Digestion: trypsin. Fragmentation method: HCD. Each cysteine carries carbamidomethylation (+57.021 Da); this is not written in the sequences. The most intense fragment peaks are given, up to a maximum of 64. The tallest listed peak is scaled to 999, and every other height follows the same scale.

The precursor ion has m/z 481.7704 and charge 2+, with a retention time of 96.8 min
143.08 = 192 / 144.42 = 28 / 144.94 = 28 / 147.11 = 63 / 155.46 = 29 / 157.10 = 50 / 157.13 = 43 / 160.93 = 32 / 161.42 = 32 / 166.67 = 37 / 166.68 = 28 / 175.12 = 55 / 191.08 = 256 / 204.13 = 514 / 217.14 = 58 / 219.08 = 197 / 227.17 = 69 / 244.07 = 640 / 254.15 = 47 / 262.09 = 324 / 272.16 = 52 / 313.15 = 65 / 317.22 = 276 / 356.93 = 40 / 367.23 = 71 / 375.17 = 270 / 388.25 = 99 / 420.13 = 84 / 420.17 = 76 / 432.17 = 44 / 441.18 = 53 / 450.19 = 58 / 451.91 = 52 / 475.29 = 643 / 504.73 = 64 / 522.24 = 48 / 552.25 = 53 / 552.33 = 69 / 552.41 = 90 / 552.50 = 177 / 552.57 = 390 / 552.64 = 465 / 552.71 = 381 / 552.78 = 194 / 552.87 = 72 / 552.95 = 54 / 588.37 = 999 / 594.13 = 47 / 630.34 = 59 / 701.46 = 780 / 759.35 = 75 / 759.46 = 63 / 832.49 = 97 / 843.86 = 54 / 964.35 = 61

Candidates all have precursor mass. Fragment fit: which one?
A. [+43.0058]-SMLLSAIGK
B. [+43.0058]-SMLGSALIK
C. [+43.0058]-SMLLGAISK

A fits best. The b and y ion matches total 10 for A, 6 for B and 7 for C.

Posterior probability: 99%
Fragment ions:
y1 147.11
y2 204.13
internal LL 227.17
b2-18 244.07
internal LSA-18 254.15
b2 262.09
internal LSA 272.16
y3 317.22
b3 375.17
y4 388.25
y5 475.29
y6 588.37
y7 701.46
y8 832.49